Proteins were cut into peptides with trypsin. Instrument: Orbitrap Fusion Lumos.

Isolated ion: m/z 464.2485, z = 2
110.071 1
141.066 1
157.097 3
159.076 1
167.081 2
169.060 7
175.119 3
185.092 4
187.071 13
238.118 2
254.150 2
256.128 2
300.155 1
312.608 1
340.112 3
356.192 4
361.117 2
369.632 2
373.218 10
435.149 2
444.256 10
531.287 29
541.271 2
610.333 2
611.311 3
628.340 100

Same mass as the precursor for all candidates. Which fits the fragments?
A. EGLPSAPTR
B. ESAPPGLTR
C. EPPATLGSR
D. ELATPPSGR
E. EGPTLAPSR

A (EGLPSAPTR).

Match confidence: 99%
Annotation:
175.119 y1
373.218 y3
444.256 y4
531.287 y5
628.340 y6
187.071 b2
300.155 b3
356.192 y3-NH3
610.333 y6-H2O
611.311 y6-NH3
169.060 b2-H2O
159.076 a2
157.097 int(PS-CO)
167.081 int(PS-H2O)
185.092 int(PS)
238.118 int(PSA-H2O)
256.128 int(PSA)